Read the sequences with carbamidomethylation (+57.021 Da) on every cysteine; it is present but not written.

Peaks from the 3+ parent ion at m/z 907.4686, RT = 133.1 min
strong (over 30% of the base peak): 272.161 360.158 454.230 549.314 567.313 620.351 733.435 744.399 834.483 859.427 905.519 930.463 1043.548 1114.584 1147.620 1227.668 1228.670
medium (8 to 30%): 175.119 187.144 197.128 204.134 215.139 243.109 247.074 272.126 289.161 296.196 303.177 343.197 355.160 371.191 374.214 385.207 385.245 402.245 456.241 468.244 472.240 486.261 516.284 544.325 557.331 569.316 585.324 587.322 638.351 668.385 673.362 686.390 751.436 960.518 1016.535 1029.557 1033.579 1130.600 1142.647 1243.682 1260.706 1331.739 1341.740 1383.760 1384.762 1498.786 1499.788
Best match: TGLLMAVSQDSGQTALNQATLAFLNR
Conf.: confident, 99%
Next best: n/a
Modifications: none
Formula: C116H194N34O39S
Mass error: -4.5 ppm
Bond coverage: 17 of 25
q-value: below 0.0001
Taxon: Ruegeria pomeroyi
Order taken from the database: T1-L3, S8-T14
Annotated peaks: y(1) = 175.119, y(2) = 289.161, y(3) = 402.245, y(4) = 549.314, y(5) = 620.351, y(6) = 733.435, y(7) = 834.483, y(8) = 905.519, y(9) = 1033.579, y(10) = 1147.620, y(11) = 1260.706, y(12) = 1331.739, b(3) = 272.161, b(4) = 385.245, b(5) = 516.284, b(6) = 587.322, b(7) = 686.390, y(10)-NH3 = 1130.600, y(11)-NH3 = 1243.682, b(6)-H2O = 569.316, b(7)-H2O = 668.385
Probably mixed in: ITVDGVIALADAEAVAAGR [z=2] - b(2) = 215.139, y(3) = 303.177, y(4) = 374.214, b(6) = 585.324, y(7) = 673.362, y(8) = 744.399, y(9) = 859.427, y(10) = 930.463, y(11) = 1043.548, y(12) = 1114.584, y(13) = 1227.668, y(15) = 1383.760, y(16) = 1498.786

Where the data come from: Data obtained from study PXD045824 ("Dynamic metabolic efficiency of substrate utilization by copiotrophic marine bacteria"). The study's record names Alteromonas macleodii and Ruegeria pomeroyi DSS-3. Conditions of this sample: strain: DSS-3; material: cells; medium: glucose + acetate. The digestion used trypsin. The experiment used Orbitrap Fusion as its mass spectrometer.